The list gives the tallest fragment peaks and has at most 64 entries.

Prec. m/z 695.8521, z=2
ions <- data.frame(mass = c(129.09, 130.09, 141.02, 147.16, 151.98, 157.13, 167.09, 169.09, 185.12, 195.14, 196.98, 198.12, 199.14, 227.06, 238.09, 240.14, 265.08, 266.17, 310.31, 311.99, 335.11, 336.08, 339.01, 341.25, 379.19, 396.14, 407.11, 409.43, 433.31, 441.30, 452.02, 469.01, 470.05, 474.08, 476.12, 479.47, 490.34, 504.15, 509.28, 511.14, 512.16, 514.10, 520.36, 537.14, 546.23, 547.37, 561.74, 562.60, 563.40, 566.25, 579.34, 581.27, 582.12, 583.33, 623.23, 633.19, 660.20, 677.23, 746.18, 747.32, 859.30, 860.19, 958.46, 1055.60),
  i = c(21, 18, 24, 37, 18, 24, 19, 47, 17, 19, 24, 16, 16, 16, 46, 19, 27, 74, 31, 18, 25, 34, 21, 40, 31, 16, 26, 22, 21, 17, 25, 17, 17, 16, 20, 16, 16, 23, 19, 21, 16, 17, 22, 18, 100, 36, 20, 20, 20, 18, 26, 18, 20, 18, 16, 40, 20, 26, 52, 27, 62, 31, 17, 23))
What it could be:
1) APS[+79.9663]PVLLSPSSQK (confident)
Chemical formula: C58H100N15O22P
Calculated mass: 1389.6905 Da
Precursor mass error: -0.6 ppm
Matched intensity: 41%
Bond coverage: 8 of 12
Protein match: ETS domain-containing protein Elk-3 (Elk3, P41971)
Location: 396-408
Stretches of unproven order: A1-P2, P9-Q12
Peak annotations:
ion	m/z
y1-H2O	129.09
a2	141.02
y1	147.16
b2	169.09
b3-H3PO4	238.09
b4-H3PO4	335.11
b3	336.08
b4	433.31
a5	504.15
b5-H2O	514.10
y5	546.23
y5 13C	547.37
y6	633.19
y12(2+) or b7-H3PO4	660.20
y7	746.18
y8	859.30
y8 13C	860.19
y9	958.46
y10	1055.60

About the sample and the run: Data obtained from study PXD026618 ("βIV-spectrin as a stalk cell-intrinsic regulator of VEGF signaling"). The origin of the sample is Mus musculus. The sample: material: endothelial cells; extract: phosphopeptide enrichment, Fe-NTA. Acquired on Orbitrap Fusion Lumos. Low-resolution MS/MS; allow 0.5 m/z on fragment masses.